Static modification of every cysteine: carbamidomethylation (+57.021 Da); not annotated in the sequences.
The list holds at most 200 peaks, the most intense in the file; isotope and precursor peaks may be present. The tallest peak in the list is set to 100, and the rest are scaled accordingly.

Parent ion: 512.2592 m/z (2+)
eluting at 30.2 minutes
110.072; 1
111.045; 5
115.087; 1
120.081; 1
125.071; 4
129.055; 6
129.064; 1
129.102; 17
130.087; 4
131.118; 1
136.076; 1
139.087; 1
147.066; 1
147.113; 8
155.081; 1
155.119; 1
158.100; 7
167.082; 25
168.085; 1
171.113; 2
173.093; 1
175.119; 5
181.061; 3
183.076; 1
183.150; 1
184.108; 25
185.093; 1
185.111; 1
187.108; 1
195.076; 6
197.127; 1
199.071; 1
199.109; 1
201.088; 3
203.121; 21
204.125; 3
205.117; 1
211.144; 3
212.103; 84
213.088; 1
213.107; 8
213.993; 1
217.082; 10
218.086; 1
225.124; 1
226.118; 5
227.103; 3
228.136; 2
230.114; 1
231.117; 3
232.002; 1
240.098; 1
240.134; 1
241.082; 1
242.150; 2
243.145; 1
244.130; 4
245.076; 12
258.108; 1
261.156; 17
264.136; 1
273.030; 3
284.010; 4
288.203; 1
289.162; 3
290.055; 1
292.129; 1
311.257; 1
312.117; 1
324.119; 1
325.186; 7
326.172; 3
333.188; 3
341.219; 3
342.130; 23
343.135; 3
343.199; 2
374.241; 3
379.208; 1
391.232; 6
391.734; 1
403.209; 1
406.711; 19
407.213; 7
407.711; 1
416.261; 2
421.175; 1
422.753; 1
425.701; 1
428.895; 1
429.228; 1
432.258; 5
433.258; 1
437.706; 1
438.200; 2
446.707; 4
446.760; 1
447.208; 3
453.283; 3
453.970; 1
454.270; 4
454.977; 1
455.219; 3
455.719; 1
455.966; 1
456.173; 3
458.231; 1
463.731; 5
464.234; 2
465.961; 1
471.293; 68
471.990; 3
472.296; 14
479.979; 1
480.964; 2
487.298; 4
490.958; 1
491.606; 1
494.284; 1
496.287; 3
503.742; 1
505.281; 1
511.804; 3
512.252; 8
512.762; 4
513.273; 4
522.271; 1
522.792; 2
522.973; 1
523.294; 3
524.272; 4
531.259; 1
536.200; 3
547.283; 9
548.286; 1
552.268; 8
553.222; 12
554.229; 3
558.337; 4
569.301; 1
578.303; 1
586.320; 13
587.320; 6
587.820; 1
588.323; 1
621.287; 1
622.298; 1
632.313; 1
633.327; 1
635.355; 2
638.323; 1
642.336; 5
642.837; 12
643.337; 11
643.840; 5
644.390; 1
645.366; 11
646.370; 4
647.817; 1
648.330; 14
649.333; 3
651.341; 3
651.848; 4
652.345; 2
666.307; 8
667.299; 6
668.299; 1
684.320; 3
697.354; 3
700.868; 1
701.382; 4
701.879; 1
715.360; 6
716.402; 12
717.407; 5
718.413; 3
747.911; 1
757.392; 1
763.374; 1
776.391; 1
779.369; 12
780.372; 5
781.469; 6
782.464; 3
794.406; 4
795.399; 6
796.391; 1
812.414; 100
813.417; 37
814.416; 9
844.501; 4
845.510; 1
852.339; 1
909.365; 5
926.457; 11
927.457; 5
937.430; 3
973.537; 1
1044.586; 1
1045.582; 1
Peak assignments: y1-H2O 129.102, y1-NH3 130.087, y1 147.113, PL-CO internal 183.150, a2 184.108, DP-CO internal 185.093, a2 iso1 185.111, b2-NH3 195.076, PE-CO internal 199.109, PL internal 211.144, b2 212.103, DP internal 213.088, b2 iso1 213.107, ED-CO internal 217.082, ED-CO internal iso1 218.086, PE internal 227.103, LN internal 228.136, y2-H2O 243.145, y2-NH3 244.130, ED internal 245.076, y2 261.156, b3-NH3 292.129, PED-H2O internal 324.119, PLN internal 325.186, DPL internal 326.172, PED internal 342.130, PED internal iso1 343.135, y3 374.241, y7++ 406.711, y7++ iso1 407.213, y7++ iso2 407.711, b4-NH3 421.175, b4 438.200, y4-H2O 453.283, y4-NH3 454.270, y8-NH3++ 455.219, y8-NH3++ iso1 455.719, NPED internal 456.173, y8++ 463.731, y8++ iso1 464.234, y4 471.293, y4 iso1 472.296, precursor-NH3++ 503.742, b5-NH3 536.200, PEDPL internal 552.268, b5 553.222, b5 iso1 554.229, y5 586.320, y5 iso1 587.320, y5 iso2 588.323, PEDPLN internal 666.307, y6-H2O 697.354, y6 715.360, y7-H2O 794.406, y7 812.414, y7 iso1 813.417, y7 iso2 814.416, y8 926.457, y8 iso1 927.457
Suggested sequence: PNPEDPLNK [confident]
Calculated mass: 1022.5033 Da
Mass error: +0.6 ppm
Backbone bonds with an ion: 8 of 8
Source protein: NEDD8-conjugating enzyme Ubc12 (UBE2M, P61081)
Location: 139-147
Species: Homo sapiens
Precursor neutral mass: 1022.504 Da
Residues whose order the peaks leave open: none

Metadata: Taxonomy: Homo sapiens. Method used for fragmentation: HCD.